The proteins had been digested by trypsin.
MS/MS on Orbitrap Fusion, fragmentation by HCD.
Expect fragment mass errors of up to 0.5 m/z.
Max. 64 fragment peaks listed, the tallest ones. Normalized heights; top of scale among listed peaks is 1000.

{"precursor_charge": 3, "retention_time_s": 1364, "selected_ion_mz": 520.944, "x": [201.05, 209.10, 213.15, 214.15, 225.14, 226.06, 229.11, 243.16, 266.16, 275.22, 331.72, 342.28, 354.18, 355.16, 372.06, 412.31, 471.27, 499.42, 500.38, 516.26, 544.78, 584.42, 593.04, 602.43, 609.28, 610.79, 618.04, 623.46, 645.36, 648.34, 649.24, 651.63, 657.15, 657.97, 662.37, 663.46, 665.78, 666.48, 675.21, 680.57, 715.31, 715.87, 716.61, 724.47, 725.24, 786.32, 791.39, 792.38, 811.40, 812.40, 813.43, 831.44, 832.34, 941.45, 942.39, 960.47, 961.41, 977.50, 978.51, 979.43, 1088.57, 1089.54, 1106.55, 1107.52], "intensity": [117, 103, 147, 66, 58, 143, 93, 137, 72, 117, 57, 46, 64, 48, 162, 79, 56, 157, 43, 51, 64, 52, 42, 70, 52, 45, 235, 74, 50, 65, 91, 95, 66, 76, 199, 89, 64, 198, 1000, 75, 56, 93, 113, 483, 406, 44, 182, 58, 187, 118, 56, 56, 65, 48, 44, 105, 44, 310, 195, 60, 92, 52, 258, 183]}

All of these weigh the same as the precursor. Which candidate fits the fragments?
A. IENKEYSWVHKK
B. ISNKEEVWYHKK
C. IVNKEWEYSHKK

Answer: C

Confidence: confident
Annotation:
ion	m/z
y2	275.22
y3	412.31
y4	499.42
y5	662.37
y5++	331.72
y6	791.39
y7	977.50
y8	1106.55
y9++	618.04
y10++	675.21
y11++	724.47
b2	213.15
b5	584.42
y5-NH3	645.36
y7-NH3	960.47
y8-H2O	1088.57
y8-H2O++	544.78
y4 M+1	500.38
y5 M+1	663.46
y6 M+1	792.38
y7-NH3 M+1	961.41
y7 M+1	978.51
y8 M+1	1107.52